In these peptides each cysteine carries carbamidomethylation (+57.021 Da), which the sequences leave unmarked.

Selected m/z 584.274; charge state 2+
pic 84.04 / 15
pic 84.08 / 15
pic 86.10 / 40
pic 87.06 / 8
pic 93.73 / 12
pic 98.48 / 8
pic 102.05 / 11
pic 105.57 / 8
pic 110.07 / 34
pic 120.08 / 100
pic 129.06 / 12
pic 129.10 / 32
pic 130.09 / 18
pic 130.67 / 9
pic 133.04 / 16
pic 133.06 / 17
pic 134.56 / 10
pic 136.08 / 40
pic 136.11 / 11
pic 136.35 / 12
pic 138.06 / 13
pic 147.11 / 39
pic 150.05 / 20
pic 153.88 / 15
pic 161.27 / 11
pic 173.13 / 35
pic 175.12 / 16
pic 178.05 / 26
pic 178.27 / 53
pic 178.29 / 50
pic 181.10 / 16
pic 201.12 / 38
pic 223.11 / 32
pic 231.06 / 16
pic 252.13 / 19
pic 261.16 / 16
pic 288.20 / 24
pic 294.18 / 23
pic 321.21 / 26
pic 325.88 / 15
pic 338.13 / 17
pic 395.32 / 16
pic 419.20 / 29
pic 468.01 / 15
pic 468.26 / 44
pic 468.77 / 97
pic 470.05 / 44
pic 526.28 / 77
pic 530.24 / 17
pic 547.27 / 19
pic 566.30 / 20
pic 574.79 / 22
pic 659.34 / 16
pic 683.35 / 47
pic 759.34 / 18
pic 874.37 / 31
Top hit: RFDQPDDFK (98%)
Mods: none
Theoretical neutral mass: 1166.5356 Da
Matched intensity: 23%
Bond coverage: 5 of 8
From protein: Basement membrane-specific heparan sulfate proteoglycan core protein (HSPG2, P98160)
Residues: 543-551
Protein's organism: Homo sapiens
Labelled peaks: {"immonium Q-NH3": 84.04, "immonium K-NH3": 84.08, "immonium F": 120.08, "y1-H2O+": 129.10, "y1-NH3+": 130.09, "y1+": 147.11, "y2+": 294.18, "b3+": 419.20, "b4+": 547.27, "b6+": 759.34, "b7+": 874.37}

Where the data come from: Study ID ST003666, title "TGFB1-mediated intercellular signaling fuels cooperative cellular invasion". The analysed material came from Homo sapiens. Sample conditions: material: conditioned medium; strain: leader subpopulation. enzyme=trypsin. MS2 spectra: HCD, acquired on Thermo Orbitrap Fusion Lumos Tribrid.